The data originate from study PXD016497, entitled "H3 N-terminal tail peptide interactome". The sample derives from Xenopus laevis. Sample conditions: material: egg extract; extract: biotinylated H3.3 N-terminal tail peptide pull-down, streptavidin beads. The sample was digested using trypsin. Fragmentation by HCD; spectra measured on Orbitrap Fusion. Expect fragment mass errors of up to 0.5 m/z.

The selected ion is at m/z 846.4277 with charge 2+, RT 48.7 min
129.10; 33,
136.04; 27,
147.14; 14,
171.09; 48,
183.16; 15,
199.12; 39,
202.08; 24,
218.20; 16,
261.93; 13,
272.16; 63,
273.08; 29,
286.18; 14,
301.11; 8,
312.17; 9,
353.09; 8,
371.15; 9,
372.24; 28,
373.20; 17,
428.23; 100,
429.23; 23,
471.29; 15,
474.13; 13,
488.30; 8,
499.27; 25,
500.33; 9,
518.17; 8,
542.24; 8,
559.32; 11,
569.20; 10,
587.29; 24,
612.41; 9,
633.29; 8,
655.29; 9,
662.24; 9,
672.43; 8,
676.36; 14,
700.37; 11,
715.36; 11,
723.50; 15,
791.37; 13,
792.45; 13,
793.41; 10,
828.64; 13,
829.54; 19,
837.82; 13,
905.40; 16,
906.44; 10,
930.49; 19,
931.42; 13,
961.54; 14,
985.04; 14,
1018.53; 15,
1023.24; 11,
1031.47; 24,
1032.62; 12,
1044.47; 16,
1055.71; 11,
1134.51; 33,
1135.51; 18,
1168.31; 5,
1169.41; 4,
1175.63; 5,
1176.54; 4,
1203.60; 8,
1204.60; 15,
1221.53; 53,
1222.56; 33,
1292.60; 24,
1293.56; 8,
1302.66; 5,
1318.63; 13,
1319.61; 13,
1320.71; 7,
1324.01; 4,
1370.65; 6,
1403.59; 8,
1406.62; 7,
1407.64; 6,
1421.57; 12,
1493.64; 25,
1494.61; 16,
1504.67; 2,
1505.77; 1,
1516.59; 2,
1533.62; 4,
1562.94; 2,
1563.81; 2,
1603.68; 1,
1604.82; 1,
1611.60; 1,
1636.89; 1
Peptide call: VVSNASCTTNCLAPLAK
Conf.: 99%
PTMs: none
Chemical formula: C70H122N20O24S2
Error: +1.5 ppm
Matched intensity: 52%
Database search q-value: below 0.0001
Observed mass: 1690.841 Da
Residues whose order the peaks leave open: P14-L15
Peaks accounted for: {"y4+": 428.23, "y12+": 1221.53, "a2+": 171.09, "b2+": 199.12, "y11+": 1134.51, "y12+ isotope": 1222.56, "y1-H2O+": 129.10, "a4+": 372.24, "y15+": 1493.64, "y5+": 499.27, "y10+": 1031.47, "y13+": 1292.60, "y4+ isotope": 429.23, "y8+": 829.54, "y9+": 930.49, "y11+ isotope": 1135.51, "y15+ isotope": 1494.61, "y2+": 218.20, "b5+": 471.29, "y1+": 147.14, "b3+": 286.18, "y9+ isotope": 931.42, "y10+ isotope": 1032.62, "y7+": 715.36, "y5+ isotope": 500.33, "y6+": 612.41, "y13+ isotope": 1293.56, "a7+": 633.29, "y14+": 1406.62, "y14+ isotope": 1407.64, "b12-H2O+": 1175.63}